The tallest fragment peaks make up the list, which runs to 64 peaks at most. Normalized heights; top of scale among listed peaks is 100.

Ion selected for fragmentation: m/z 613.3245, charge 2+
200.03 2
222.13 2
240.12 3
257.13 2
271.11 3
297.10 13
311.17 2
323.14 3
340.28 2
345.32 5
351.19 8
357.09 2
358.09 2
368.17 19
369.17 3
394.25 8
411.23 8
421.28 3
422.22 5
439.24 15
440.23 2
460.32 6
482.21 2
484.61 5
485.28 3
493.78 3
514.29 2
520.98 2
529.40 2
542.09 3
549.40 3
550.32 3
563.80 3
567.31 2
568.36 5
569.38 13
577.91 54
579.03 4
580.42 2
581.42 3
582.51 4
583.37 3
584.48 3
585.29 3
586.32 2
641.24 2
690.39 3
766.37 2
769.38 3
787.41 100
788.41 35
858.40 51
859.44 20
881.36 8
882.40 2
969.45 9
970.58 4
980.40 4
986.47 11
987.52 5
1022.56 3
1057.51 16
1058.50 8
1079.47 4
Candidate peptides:
1) APAQAPTEDVVK | 99%
PTMs: none | Elemental formula: C53H88N14O19 | Calculated monoisotopic mass: 1224.6350 Da | Matched intensity: 78% | Bonds covered: 10 of 11 | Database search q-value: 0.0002 | From protein: Cytoskeleton-associated protein CAP5.5 (TCDM_05540, V5DES7) | Location: 30-41 | Species: Trypanosoma cruzi | Measured neutral mass: 1224.634 Da
Interpreted peaks: b3-H2O = 222.13, b3 = 240.12, y3 = 345.32, b4-NH3 = 351.19, b4 = 368.17, b4 iso1 = 369.17, y7++ = 394.25, a5 = 411.23, b5-NH3 = 422.22, b5 = 439.24, b5 iso1 = 440.23, y4 = 460.32, y11++ = 577.91, y6 = 690.39, b8 = 766.37, y7-H2O = 769.38, y7 = 787.41, y7 iso1 = 788.41, y8 = 858.40, y8 iso1 = 859.44, b9 = 881.36, b9 iso1 = 882.40, y9-NH3 = 969.45, y9-NH3 iso1 = 970.58, b10 = 980.40, y9 = 986.47, y9 iso1 = 987.52, y10 = 1057.51, y10 iso1 = 1058.50, b11 = 1079.47

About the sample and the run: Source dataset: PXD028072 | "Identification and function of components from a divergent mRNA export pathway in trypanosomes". This sample is of Trypanosoma cruzi Dm28c origin. Sample details: strain: Dm28c; genotype: wild type. Proteolysis: trypsin. MS instrument: LTQ Orbitrap XL ETD. The fragment scans are low resolution (about ±0.5 m/z).